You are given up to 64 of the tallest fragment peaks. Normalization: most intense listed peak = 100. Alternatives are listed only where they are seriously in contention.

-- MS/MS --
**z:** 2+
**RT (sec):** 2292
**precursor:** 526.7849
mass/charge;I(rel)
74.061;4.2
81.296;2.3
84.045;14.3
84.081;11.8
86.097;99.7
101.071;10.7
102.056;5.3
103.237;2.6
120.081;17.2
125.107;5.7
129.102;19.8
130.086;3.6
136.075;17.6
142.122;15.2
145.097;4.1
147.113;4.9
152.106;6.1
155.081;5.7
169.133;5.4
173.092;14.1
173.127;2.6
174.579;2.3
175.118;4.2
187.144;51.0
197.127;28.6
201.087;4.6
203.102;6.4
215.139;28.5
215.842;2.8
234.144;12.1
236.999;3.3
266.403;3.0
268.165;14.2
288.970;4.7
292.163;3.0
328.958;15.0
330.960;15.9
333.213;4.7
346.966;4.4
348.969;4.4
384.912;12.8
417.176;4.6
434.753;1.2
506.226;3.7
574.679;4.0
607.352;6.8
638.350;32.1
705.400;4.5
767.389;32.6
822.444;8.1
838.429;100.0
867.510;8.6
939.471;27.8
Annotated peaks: 147.113: y1; 234.144: y2; 333.213: y3; 638.350: y6; 767.389: y7; 838.429: y8; 939.471: y9; 215.139: b2; 129.102: y1-H2O; 130.086: y1-NH3; 197.127: b2-H2O; 268.165: b3-H2O; 187.144: a2; 145.097: int TA-CO; 155.081: int TA-H2O; 173.092: int TA; 201.087: int AE; 74.061: immonium T; 84.045: immonium E-H2O; 84.081: immonium K-NH3; 86.097: immonium L/I; 102.056: immonium E; 120.081: immonium F
Possible sequences:
1) LTAEGFTVSK (prob. 0.99)
Modifications: none
Calculated monoisotopic mass: 1051.5550 Da
Precursor error: +0.3 ppm
Explained intensity: 74%
Cleavages seen: 7 of 9
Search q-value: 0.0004
Neutral mass: 1051.555 Da
Stretches of unproven order: G5-T7

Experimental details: Species sampled: Paramecium tetraurelia. The peptides come from proteins digested with trypsin. The mass spectrometer used for acquisition was timsTOF Pro 2.